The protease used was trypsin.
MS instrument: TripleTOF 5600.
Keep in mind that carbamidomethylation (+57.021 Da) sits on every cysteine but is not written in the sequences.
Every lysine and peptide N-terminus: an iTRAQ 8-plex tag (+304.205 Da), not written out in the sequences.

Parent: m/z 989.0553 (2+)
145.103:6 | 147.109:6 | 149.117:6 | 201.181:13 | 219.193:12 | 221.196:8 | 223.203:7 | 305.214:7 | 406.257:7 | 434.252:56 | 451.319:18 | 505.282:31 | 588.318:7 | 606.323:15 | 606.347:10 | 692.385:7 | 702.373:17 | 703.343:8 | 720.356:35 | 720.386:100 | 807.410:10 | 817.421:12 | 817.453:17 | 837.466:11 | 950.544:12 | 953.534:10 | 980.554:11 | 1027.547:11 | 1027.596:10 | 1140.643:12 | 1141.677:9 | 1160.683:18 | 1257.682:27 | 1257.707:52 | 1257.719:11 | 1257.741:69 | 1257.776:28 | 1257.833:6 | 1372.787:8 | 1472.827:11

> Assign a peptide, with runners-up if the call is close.
EATNPPIIQEEK
Certainty: 0.99

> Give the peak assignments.
305.21 (cleaved tag), 406.26 (a1), 434.25 (b1), 451.32 (y1), 588.32 (b3-H2O), 606.35 (b3), 692.39 (y3-NH3), 702.37 (b4-H2O), 703.34 (b4-NH3), 720.39 (b4), 817.42 (b5), 837.47 (y4), 950.54 (y5), 980.55 (precursor-NH3++), 1140.64 (b8), 1160.68 (y7), 1257.74 (y8), 1472.83 (y10)

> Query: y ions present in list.
y1, y4, y5, y7, y8 and y10.

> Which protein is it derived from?
Protein disulfide-isomerase (PDIA3, A0ABI8ACP4), residues 483 to 494.

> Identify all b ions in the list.
b1, b3, b4, b5 and b8.

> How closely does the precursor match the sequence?
theoretical_mz=989.0593; error=-4.0 ppm.